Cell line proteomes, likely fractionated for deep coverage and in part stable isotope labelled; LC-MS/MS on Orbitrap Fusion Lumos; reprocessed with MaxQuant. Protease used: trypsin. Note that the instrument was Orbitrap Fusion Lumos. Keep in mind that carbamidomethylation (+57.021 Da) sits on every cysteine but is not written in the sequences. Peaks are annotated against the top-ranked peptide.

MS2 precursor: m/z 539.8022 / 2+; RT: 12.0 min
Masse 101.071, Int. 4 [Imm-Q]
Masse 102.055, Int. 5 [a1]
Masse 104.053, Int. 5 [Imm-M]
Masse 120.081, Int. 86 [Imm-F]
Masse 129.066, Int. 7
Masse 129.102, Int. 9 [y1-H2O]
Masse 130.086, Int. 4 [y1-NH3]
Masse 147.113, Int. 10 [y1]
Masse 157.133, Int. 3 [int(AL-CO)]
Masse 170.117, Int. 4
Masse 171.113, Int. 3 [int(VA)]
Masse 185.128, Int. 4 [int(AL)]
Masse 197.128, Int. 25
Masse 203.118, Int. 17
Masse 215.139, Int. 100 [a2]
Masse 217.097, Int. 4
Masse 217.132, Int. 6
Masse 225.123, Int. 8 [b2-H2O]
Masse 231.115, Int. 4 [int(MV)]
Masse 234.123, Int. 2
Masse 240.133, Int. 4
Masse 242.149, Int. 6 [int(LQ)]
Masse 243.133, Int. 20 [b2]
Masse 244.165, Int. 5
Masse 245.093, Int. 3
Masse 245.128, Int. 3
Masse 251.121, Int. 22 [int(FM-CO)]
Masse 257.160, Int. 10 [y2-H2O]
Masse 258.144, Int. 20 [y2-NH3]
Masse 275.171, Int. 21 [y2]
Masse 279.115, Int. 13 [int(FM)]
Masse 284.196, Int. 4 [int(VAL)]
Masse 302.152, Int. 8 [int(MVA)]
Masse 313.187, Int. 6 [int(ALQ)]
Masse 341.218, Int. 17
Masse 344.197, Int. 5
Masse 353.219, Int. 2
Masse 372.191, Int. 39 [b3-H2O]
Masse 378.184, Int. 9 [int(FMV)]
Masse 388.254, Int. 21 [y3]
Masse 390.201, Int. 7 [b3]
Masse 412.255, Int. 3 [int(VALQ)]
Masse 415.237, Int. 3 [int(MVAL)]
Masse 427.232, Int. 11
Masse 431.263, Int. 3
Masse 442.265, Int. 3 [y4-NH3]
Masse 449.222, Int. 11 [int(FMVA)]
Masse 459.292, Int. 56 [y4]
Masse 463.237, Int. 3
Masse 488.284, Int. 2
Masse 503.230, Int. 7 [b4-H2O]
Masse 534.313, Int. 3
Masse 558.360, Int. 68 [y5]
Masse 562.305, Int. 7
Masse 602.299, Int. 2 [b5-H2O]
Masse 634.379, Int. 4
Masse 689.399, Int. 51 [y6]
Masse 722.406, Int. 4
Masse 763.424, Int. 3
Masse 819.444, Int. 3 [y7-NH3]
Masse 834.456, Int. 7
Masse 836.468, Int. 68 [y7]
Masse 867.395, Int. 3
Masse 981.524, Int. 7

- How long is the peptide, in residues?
  It contains 9 residues.

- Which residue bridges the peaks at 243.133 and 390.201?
  A difference of 147.068 is observed; it matches phenylalanine (F), residue mass 147.068.

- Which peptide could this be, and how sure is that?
    EIFMVALQK, probability 99%

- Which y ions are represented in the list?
  y1, y2, y3, y4, y5, y6 and y7.

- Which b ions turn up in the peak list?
  b2 and b3.